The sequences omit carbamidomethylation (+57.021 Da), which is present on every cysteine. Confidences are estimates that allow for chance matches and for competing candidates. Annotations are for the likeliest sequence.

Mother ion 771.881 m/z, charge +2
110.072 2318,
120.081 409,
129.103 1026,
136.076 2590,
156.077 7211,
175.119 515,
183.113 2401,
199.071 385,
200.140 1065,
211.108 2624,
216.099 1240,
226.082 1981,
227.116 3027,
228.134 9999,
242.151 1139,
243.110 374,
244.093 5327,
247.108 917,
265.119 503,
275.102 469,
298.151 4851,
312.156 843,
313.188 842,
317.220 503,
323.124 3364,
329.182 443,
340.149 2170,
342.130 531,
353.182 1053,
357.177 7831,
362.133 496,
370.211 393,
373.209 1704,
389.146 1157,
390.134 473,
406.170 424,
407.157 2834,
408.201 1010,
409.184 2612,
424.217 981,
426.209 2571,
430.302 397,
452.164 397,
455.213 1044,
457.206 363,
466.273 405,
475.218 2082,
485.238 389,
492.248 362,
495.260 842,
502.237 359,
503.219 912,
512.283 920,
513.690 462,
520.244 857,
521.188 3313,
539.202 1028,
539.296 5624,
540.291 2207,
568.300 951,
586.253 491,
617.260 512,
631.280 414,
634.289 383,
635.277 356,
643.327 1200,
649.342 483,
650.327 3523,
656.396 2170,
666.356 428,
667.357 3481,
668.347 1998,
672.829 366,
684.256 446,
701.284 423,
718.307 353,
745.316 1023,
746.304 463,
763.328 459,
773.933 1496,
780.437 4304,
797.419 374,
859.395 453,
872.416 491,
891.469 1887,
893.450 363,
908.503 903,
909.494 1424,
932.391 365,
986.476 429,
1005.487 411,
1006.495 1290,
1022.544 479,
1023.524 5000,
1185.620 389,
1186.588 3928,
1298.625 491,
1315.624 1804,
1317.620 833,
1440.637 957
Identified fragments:
* 156.077 = y1 +H
* 227.116 = y2 +A
* 298.151 = y3 +A
* 426.209 = y4 +Q
* 539.296 = y5 +L
* 667.357 = y6 +Q
* 780.437 = y7 +L
* 909.494 = y8 +Q[Deamidated]
* 1023.524 = y9 +N
* 1186.588 = y10 +Y
* 1315.624 = y11 +E
* 228.134 = b2 +LN
* 357.177 = b3 +E
* 520.244 = b4 +Y
* 634.289 = b5 +N
* 763.328 = b6 +Q[Deamidated]
* 408.201 = y4-H2O
* 409.184 = y4-NH3
* 650.327 = y6-NH3
* 1006.495 = y9-NH3
* 211.108 = b2-NH3
* 340.149 = b3-NH3
* 502.237 = b4-H2O
* 503.219 = b4-NH3
* 617.260 = b5-NH3
* 745.316 = b6-H2O
* 746.304 = b6-NH3
* 859.395 = b7-NH3
* 1298.625 = b11-H2O
* 200.140 = a2
* 329.182 = a3
* 492.248 = a4
* 216.099 = int. NE-CO
* 226.082 = int. NE-H2O
* 242.151 = int. LQ
* 244.093 = int. NE
* 313.188 = int. LQA
* 370.211 = int. QLQ
* 389.146 = int. NEY-H2O
* 407.157 = int. NEY
* 485.238 = int. NQ[Deamidated]LQ
* 110.072 = immonium H
* 136.076 = immonium Y
Potential peptides:
1) LNEYNQ[Deamidated]LQLQAAH [moderate]
2) LNEYN[Deamidated]QLQLQAAH [very low]
Organism: Homo sapiens
Measured neutral mass: 1541.747 Da

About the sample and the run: Species of origin: Homo sapiens. For these spectra the fragmentation method was HCD.